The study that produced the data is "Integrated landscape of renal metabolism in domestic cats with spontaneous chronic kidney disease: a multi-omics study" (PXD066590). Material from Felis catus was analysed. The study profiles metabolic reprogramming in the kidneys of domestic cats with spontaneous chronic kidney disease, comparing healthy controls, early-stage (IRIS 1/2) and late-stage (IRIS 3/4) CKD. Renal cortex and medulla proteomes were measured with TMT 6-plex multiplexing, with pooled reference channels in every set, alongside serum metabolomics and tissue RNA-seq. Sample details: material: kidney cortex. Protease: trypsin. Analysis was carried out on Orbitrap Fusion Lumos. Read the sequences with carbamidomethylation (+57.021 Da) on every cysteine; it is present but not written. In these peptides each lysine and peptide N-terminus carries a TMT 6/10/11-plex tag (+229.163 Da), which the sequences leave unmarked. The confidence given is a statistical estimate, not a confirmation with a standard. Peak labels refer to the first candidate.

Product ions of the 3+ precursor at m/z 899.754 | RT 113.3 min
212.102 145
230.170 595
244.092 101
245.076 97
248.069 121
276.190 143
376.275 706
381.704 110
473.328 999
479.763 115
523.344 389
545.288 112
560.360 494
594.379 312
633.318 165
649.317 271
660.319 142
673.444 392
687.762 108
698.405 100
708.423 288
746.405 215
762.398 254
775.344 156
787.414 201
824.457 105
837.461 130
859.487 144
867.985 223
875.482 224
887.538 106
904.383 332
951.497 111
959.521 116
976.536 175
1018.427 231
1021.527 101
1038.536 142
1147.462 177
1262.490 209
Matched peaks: y1 376.28, y2 473.33, y3 560.36, y4 673.44, y6 887.54, b2 545.29, b3 660.32, b4 775.34, b5 904.38, b6 1018.43, b7 1147.46, b8 1262.49, int EN 244.09, int ED 245.08, whole tag 230.17
Proposed peptides:
* WEDDENEDESSSASDVLSPK	99%
PTMs: only the fixed ones | Molecular formula: C107[13C]8H175N25[15N]2O47 | Theoretical neutral mass: 2696.2343 Da | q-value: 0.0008 | Protein: RAB11 family interacting protein 1 (RAB11FIP1, A0ABI7XWJ8) | Position in protein: 259-278 | Organism: Felis catus